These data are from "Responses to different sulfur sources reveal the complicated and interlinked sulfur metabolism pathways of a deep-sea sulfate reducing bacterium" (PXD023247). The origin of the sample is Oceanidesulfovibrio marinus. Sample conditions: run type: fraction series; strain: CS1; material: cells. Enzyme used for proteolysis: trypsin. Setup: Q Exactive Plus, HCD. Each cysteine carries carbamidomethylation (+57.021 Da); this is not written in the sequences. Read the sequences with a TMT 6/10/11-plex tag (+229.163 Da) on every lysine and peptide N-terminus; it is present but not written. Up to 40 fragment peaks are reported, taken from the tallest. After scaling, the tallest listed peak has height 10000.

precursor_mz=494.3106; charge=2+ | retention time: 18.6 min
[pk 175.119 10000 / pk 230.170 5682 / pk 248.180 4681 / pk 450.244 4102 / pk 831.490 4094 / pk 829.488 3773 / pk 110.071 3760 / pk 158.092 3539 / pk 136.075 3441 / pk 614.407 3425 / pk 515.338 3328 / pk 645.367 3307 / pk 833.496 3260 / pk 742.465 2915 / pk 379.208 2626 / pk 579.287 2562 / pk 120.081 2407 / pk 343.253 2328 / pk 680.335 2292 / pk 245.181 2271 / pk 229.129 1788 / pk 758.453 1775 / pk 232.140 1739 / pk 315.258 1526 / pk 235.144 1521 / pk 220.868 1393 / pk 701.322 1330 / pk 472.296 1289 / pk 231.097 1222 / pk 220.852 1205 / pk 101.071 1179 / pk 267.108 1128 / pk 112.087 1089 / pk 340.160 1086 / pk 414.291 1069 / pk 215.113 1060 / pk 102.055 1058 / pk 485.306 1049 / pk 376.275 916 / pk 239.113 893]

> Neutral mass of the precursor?
986.607 Da, the result of (m/z minus 1.00728) times 2.

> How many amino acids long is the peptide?
The peptide is 7 residues long.

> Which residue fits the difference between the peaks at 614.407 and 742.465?
With a residue mass of 128.059, glutamine (Q) matches the gap of 128.058.

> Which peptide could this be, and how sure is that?
1. LATVQAR (99%)

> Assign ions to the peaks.
y1 175.119 | intact tag 230.170 | y1-NH3 158.092 | b4 614.407 | b3 515.338 | y6 645.367 | b5 742.465 | b1 343.253 | y2-NH3 229.129 | a1 315.258 | Imm-Q 101.071 | Imm-R-NH3 112.087 | b2 414.291 | prec-H2O²⁺ 485.306

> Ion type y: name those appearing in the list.
y1 and y6.

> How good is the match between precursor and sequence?
That is an error of -0.9 ppm, since the calculated m/z is 494.3111.

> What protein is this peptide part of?
Aminotransferase (E8L03_07495, A0ABX6NGE0), residues 116 to 122 (shared; other genes: 1).

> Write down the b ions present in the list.
b1, b2, b3, b4 and b5.